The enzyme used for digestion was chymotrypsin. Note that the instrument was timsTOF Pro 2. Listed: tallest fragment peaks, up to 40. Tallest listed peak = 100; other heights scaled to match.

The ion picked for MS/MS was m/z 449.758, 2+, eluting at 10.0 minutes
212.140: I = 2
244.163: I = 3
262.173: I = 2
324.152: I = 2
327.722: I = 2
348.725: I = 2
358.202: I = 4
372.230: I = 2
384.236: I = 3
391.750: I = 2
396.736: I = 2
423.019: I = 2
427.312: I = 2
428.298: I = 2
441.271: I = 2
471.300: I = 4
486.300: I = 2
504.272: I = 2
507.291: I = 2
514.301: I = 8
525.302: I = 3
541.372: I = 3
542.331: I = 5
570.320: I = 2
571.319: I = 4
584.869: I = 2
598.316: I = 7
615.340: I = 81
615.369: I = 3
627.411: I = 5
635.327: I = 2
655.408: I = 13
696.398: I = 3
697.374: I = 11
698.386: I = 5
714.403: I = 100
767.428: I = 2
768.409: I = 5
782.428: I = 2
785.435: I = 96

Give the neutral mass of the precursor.
Evaluating 2 × (m/z − 1.00728) gives 897.501 Da.

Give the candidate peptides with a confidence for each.
LSKNATKH
Confidence: good

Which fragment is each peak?
| m/z | ion |
|---|---|
| 372.23 | b7++ |
| 486.30 | a5 |
| 514.30 | b5 |
| 570.32 | y5 |
| 598.32 | b6-NH3 |
| 615.34 | b6 |
| 698.39 | y6 |
| 767.43 | y7-H2O |
| 768.41 | y7-NH3 |
| 785.44 | y7 |

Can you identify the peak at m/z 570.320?
The ion y5 accounts for m/z 570.320: the last 5 residues (NATKH), charge 1+.

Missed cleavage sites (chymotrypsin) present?
1, namely after L1.